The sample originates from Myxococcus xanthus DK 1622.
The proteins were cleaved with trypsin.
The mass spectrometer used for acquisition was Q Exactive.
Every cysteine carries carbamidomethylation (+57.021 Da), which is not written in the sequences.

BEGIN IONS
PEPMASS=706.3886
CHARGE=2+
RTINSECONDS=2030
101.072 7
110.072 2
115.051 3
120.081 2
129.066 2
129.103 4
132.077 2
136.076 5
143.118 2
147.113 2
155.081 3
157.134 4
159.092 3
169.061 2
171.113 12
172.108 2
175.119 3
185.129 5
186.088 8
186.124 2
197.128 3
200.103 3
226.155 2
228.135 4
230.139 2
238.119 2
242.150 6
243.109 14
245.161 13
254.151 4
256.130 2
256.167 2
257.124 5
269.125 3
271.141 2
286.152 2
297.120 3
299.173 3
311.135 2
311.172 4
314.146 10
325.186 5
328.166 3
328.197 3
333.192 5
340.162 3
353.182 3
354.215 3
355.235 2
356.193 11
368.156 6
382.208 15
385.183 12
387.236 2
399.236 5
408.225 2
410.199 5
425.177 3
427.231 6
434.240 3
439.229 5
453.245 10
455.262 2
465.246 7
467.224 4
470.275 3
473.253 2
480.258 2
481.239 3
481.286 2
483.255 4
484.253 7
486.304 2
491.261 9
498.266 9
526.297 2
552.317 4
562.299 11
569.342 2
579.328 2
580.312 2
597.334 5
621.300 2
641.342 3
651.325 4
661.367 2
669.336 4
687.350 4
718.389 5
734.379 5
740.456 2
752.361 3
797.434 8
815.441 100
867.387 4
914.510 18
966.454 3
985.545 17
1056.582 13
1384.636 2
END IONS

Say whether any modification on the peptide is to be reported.
No modifications to list.

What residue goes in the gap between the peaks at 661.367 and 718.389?
For a gap of 57.022, the match is glycine (G), with residue mass 57.021.

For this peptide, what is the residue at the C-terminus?
K, lysine.

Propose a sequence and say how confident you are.
1. LGGQAAVPGVAGTWK, 0.99

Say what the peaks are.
{"imm(Q)": 101.07, "internal-GG": 115.05, "internal-AG": 129.07, "y1-H2O": 129.10, "a2": 143.12, "y1": 147.11, "internal-PG": 155.08, "imm(W)": 159.09, "b2": 171.11, "internal-QA-CO": 172.11, "internal-GQ": 186.09, "internal-VP": 197.13, "internal-QA": 200.10, "b3": 228.14, "internal-AAV": 242.15, "internal-GGQ": 243.11, "internal-VPG": 254.15, "internal-GQA": 257.12, "internal-QAA": 271.14, "internal-GGQA": 314.15, "internal-AVPG": 325.19, "a4": 328.20, "y2": 333.19, "b4": 356.19, "internal-PGVAG": 382.21, "a5": 399.24, "y8 2+": 408.23, "b5": 427.23, "y3": 434.24, "a6": 470.28, "y4-H2O": 473.25, "b6-H2O": 480.26, "b6-NH3": 481.24, "internal-PGVAGT": 483.26, "y4": 491.26, "b6": 498.27, "y5": 562.30, "a7": 569.34, "b7-H2O": 579.33, "b7-NH3": 580.31, "b7": 597.33, "y6": 661.37, "y7": 718.39, "b9-NH3": 734.38, "y8-H2O": 797.43, "y8": 815.44, "y9": 914.51, "y10": 985.55, "y11": 1056.58}

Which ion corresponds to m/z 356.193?
Assignment for m/z 356.193: b4, i.e. the first 4 residues (LGGQ), charge 1+.

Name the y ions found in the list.
y1, y2, y3, y4, y5, y6, y7, y8, y9, y10 and y11.

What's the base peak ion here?
Assignment for m/z 815.441: y8, i.e. the last 8 residues (PGVAGTWK), charge 1+.